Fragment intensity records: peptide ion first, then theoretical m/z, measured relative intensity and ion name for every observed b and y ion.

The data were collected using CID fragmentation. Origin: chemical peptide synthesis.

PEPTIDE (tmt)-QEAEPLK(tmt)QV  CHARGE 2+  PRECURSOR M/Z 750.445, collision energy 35
mz = 358.229; h = 200; annotation = b1
mz = 358.747; h = 30; annotation = y4++
mz = 487.271; h = 410; annotation = b2
mz = 558.308; h = 230; annotation = b3
mz = 603.403; h = 160; annotation = y3
mz = 627.877; h = 580; annotation = b7++
mz = 687.351; h = 860; annotation = b4
mz = 691.906; h = 840; annotation = b8++
mz = 716.487; h = 30; annotation = y4
mz = 784.404; h = 40; annotation = b5
mz = 813.540; h = 1000; annotation = y5
mz = 897.488; h = 130; annotation = b6
mz = 942.582; h = 170; annotation = y6
mz = 1013.619; h = 350; annotation = y7
mz = 1142.662; h = 230; annotation = y8
mz = 1254.746; h = 30; annotation = b7

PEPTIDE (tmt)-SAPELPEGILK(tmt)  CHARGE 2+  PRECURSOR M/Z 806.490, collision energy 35
mz = 317.202; h = 343; annotation = b1
mz = 376.276; h = 443; annotation = y1
mz = 388.239; h = 714; annotation = b2
mz = 485.292; h = 29; annotation = b3
mz = 489.360; h = 314; annotation = y2
mz = 602.444; h = 57; annotation = y3
mz = 614.335; h = 686; annotation = b4
mz = 659.465; h = 400; annotation = y4
mz = 727.419; h = 900; annotation = b5
mz = 788.508; h = 71; annotation = y5
mz = 885.561; h = 1000; annotation = y6
mz = 953.514; h = 171; annotation = b7
mz = 998.645; h = 214; annotation = y7
mz = 1010.536; h = 57; annotation = b8
mz = 1123.620; h = 100; annotation = b9
mz = 1224.740; h = 457; annotation = y9
mz = 1236.704; h = 86; annotation = b10
mz = 1295.777; h = 57; annotation = y10

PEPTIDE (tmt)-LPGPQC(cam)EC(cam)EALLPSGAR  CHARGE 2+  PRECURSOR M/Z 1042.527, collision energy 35
mz = 343.254; h = 120; annotation = b1
mz = 487.262; h = 280; annotation = y5
mz = 497.328; h = 20; annotation = b3
mz = 600.346; h = 100; annotation = y6
mz = 601.795; h = 20; annotation = y11++
mz = 713.430; h = 50; annotation = y7
mz = 722.440; h = 10; annotation = b5
mz = 784.468; h = 110; annotation = y8
mz = 794.366; h = 50; annotation = y14++
mz = 822.877; h = 10; annotation = y15++
mz = 871.403; h = 1000; annotation = y16++
mz = 882.471; h = 10; annotation = b6
mz = 913.510; h = 30; annotation = y9
mz = 1011.513; h = 70; annotation = b7
mz = 1073.541; h = 100; annotation = y10
mz = 1202.583; h = 50; annotation = y11
mz = 1300.586; h = 50; annotation = b9
mz = 1362.614; h = 80; annotation = y12
mz = 1371.623; h = 30; annotation = b10
mz = 1484.708; h = 70; annotation = b11
mz = 1587.725; h = 40; annotation = y14
mz = 1597.792; h = 110; annotation = b12
mz = 1644.747; h = 40; annotation = y15
mz = 1741.800; h = 540; annotation = y16
mz = 1909.935; h = 10; annotation = b16

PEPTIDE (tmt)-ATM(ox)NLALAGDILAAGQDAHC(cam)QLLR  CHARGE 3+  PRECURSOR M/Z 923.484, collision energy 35
mz = 402.255; h = 38; annotation = b2
mz = 663.333; h = 38; annotation = b4
mz = 897.472; h = 346; annotation = y7
mz = 904.957; h = 38; annotation = y17++
mz = 961.499; h = 308; annotation = y18++
mz = 1120.554; h = 77; annotation = b20++
mz = 1184.583; h = 115; annotation = b21++
mz = 1197.579; h = 1000; annotation = y10
mz = 1203.624; h = 500; annotation = b10
mz = 1234.623; h = 38; annotation = y23++
mz = 1241.125; h = 115; annotation = b22++
mz = 1268.616; h = 692; annotation = y11
mz = 1297.667; h = 231; annotation = b23++
mz = 1316.708; h = 192; annotation = b11
mz = 1339.654; h = 615; annotation = y12
mz = 1429.792; h = 154; annotation = b12
mz = 1452.738; h = 269; annotation = y13
mz = 1500.829; h = 115; annotation = b13
mz = 1565.822; h = 38; annotation = y14
mz = 1571.866; h = 115; annotation = b14
mz = 1737.870; h = 38; annotation = y16

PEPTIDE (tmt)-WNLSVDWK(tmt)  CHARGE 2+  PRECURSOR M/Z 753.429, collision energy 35
mz = 376.276; h = 100; annotation = y1
mz = 388.729; h = 30; annotation = y4++
mz = 416.250; h = 80; annotation = b1
mz = 530.292; h = 160; annotation = b2
mz = 545.808; h = 20; annotation = y7++
mz = 562.355; h = 1000; annotation = y2
mz = 643.377; h = 130; annotation = b3
mz = 677.382; h = 110; annotation = y3
mz = 730.409; h = 120; annotation = b4
mz = 776.450; h = 50; annotation = y4
mz = 829.477; h = 60; annotation = b5
mz = 863.482; h = 180; annotation = y5
mz = 944.504; h = 910; annotation = b6
mz = 976.567; h = 90; annotation = y6
mz = 1090.609; h = 140; annotation = y7
mz = 1130.583; h = 40; annotation = b7

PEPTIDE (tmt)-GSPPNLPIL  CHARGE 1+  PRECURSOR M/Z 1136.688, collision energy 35
mz = 374.224; h = 60; annotation = b2
mz = 666.419; h = 30; annotation = y6
mz = 682.372; h = 410; annotation = b5
mz = 763.471; h = 950; annotation = y7
mz = 795.456; h = 1000; annotation = b6
mz = 850.503; h = 60; annotation = y8
mz = 892.509; h = 70; annotation = b7
mz = 1005.593; h = 570; annotation = b8

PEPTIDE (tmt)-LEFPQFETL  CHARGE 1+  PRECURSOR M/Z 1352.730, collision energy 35
mz = 472.297; h = 440; annotation = b2
mz = 619.365; h = 790; annotation = b3
mz = 716.418; h = 90; annotation = b4
mz = 734.372; h = 200; annotation = y6
mz = 844.477; h = 380; annotation = b5
mz = 881.440; h = 140; annotation = y7
mz = 991.545; h = 450; annotation = b6
mz = 1010.483; h = 10; annotation = y8
mz = 1120.588; h = 1000; annotation = b7
mz = 1221.635; h = 480; annotation = b8

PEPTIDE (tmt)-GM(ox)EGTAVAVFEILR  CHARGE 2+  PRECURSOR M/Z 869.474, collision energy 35
mz = 287.192; h = 82; annotation = b1
mz = 288.203; h = 31; annotation = y2
mz = 401.287; h = 412; annotation = y3
mz = 434.227; h = 62; annotation = b2
mz = 530.330; h = 82; annotation = y4
mz = 559.832; h = 31; annotation = y10++
mz = 563.270; h = 268; annotation = b3
mz = 588.343; h = 10; annotation = y11++
mz = 620.291; h = 52; annotation = b4
mz = 677.398; h = 309; annotation = y5
mz = 721.339; h = 144; annotation = b5
mz = 776.466; h = 196; annotation = y6
mz = 792.376; h = 289; annotation = b6
mz = 847.504; h = 1000; annotation = y7
mz = 891.444; h = 330; annotation = b7
mz = 946.572; h = 278; annotation = y8
mz = 962.481; h = 392; annotation = b8
mz = 1017.609; h = 516; annotation = y9
mz = 1061.550; h = 412; annotation = b9
mz = 1118.657; h = 144; annotation = y10
mz = 1175.678; h = 990; annotation = y11
mz = 1208.618; h = 124; annotation = b10
mz = 1304.721; h = 227; annotation = y12
mz = 1337.661; h = 258; annotation = b11
mz = 1450.745; h = 134; annotation = b12
mz = 1451.756; h = 113; annotation = y13
mz = 1563.829; h = 206; annotation = b13

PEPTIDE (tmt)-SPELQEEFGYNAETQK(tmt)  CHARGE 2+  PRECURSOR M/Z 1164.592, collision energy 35
mz = 376.276; h = 250; annotation = y1
mz = 414.255; h = 20; annotation = b2
mz = 504.334; h = 140; annotation = y2
mz = 543.298; h = 480; annotation = b3
mz = 570.298; h = 40; annotation = y8++
mz = 605.382; h = 580; annotation = y3
mz = 656.382; h = 330; annotation = b4
mz = 708.354; h = 80; annotation = y10++
mz = 734.425; h = 310; annotation = y4
mz = 784.440; h = 370; annotation = b5
mz = 805.462; h = 330; annotation = y5
mz = 836.904; h = 20; annotation = y12++
mz = 913.483; h = 570; annotation = b6
mz = 919.505; h = 500; annotation = y6
mz = 1006.494; h = 400; annotation = y15++
mz = 1042.525; h = 930; annotation = b7
mz = 1082.568; h = 300; annotation = y7
mz = 1139.589; h = 1000; annotation = y8
mz = 1189.594; h = 410; annotation = b8
mz = 1246.615; h = 210; annotation = b9
mz = 1286.658; h = 790; annotation = y9
mz = 1409.679; h = 410; annotation = b10
mz = 1415.700; h = 530; annotation = y10
mz = 1523.722; h = 190; annotation = b11
mz = 1544.743; h = 300; annotation = y11
mz = 1594.759; h = 190; annotation = b12
mz = 1672.802; h = 210; annotation = y12
mz = 1723.801; h = 250; annotation = b13
mz = 1785.886; h = 310; annotation = y13
mz = 1824.849; h = 50; annotation = b14
mz = 1914.928; h = 30; annotation = y14
mz = 1952.907; h = 60; annotation = b15

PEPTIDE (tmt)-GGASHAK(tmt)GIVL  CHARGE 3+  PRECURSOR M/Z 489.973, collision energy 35
mz = 231.170; h = 111; annotation = y2
mz = 320.174; h = 1000; annotation = b5++
mz = 355.693; h = 444; annotation = b6++
mz = 415.250; h = 222; annotation = b3
mz = 483.819; h = 666; annotation = y7++
mz = 502.282; h = 444; annotation = b4
mz = 534.322; h = 444; annotation = b7++
mz = 562.853; h = 222; annotation = y9++
mz = 619.375; h = 555; annotation = b9++
mz = 639.341; h = 222; annotation = b5
mz = 668.909; h = 222; annotation = b10++
mz = 758.534; h = 333; annotation = y5
mz = 829.571; h = 222; annotation = y6

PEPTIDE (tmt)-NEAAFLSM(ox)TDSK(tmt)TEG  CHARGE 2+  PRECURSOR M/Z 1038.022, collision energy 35
mz = 344.213; h = 70; annotation = b1
mz = 473.256; h = 250; annotation = b2
mz = 544.293; h = 240; annotation = b3
mz = 615.330; h = 380; annotation = b4
mz = 663.387; h = 60; annotation = y4
mz = 750.419; h = 1000; annotation = y5
mz = 762.398; h = 510; annotation = b5
mz = 865.446; h = 120; annotation = y6
mz = 866.419; h = 40; annotation = y14++
mz = 875.482; h = 530; annotation = b6
mz = 885.461; h = 210; annotation = b12++
mz = 935.985; h = 120; annotation = b13++
mz = 962.514; h = 350; annotation = b7
mz = 966.494; h = 150; annotation = y7
mz = 1000.506; h = 410; annotation = b14++
mz = 1109.550; h = 30; annotation = b8
mz = 1113.530; h = 70; annotation = y8
mz = 1200.562; h = 260; annotation = y9
mz = 1210.598; h = 30; annotation = b9
mz = 1313.646; h = 160; annotation = y10
mz = 1325.625; h = 380; annotation = b10
mz = 1412.656; h = 10; annotation = b11
mz = 1460.714; h = 140; annotation = y11
mz = 1531.751; h = 80; annotation = y12
mz = 1602.788; h = 100; annotation = y13
mz = 1731.831; h = 10; annotation = y14

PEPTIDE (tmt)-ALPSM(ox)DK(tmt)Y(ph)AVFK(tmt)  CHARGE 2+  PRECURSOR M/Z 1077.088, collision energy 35
mz = 301.207; h = 70; annotation = b1
mz = 376.276; h = 430; annotation = y1
mz = 414.291; h = 720; annotation = b2
mz = 511.344; h = 30; annotation = b3
mz = 523.344; h = 420; annotation = y2
mz = 598.376; h = 110; annotation = b4
mz = 622.413; h = 150; annotation = y3
mz = 647.372; h = 110; annotation = y6++
mz = 693.450; h = 170; annotation = y4
mz = 704.886; h = 20; annotation = y7++
mz = 730.867; h = 20; annotation = b8++
mz = 745.412; h = 50; annotation = b5
mz = 766.385; h = 80; annotation = b9++
mz = 778.403; h = 60; annotation = y8++
mz = 815.919; h = 120; annotation = b10++
mz = 821.919; h = 350; annotation = y9++
mz = 860.439; h = 910; annotation = b6
mz = 870.446; h = 1000; annotation = y10++
mz = 889.454; h = 150; annotation = b11++
mz = 926.988; h = 350; annotation = y11++
mz = 936.479; h = 120; annotation = y5
mz = 1217.696; h = 60; annotation = b7
mz = 1293.737; h = 960; annotation = y6
mz = 1408.764; h = 130; annotation = y7
mz = 1460.726; h = 60; annotation = b8
mz = 1531.763; h = 90; annotation = b9
mz = 1555.800; h = 50; annotation = y8
mz = 1630.832; h = 160; annotation = b10
mz = 1642.832; h = 130; annotation = y9
mz = 1739.884; h = 400; annotation = y10
mz = 1777.900; h = 200; annotation = b11
mz = 1852.968; h = 80; annotation = y11